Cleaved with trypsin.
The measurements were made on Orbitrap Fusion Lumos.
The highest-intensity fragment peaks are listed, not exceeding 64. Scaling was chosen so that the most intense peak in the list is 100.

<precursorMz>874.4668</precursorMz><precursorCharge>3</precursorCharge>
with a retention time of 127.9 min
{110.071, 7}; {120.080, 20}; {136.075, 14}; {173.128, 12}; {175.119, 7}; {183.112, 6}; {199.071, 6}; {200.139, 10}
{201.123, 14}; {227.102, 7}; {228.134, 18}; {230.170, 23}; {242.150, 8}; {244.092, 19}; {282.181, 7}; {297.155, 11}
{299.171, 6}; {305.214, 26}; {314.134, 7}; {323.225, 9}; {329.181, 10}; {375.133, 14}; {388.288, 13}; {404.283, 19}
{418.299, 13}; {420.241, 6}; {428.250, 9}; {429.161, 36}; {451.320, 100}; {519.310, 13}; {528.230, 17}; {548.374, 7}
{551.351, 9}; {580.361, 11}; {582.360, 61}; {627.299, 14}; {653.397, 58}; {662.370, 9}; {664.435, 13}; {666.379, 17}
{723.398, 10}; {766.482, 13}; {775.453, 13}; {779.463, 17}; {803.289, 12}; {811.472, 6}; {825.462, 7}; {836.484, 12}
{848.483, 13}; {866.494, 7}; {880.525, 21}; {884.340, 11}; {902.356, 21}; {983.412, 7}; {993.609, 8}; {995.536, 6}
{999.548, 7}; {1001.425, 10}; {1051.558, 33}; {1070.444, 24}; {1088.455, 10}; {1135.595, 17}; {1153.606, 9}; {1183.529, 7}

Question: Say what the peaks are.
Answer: 451.320: y1 +K(+304.21); 582.360: y2 +M; 653.397: y3 +A; 766.482: y4 +L; 880.525: y5 +N; 993.609: y6 +I; 244.092: b2 +QD; 375.133: b3 +M; 803.289: b7; 902.356: b8 +V; 1001.425: b9 +V; 1088.455: b10 +S; 884.340: b8-H2O; 983.412: b9-H2O; 1070.444: b10-H2O; 1183.529: b11-H2O; 173.128: int(SL-CO); 183.112: int(SL-H2O); 200.139: int(QV-CO); 201.123: int(SL); 228.134: int(QV); 242.150: int(LQ); 299.171: int(NLA); 314.134: int(PSE); 329.181: int(SLQ); 428.250: int(VSLQ); 429.161: int(PSED); 528.230: int(PSEDV); 627.299: int(PSEDVV); 305.214: cleaved tag

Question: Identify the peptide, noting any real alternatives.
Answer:
  QDMPSEDVVSLQVSLINLAMK(+304.21), 0.99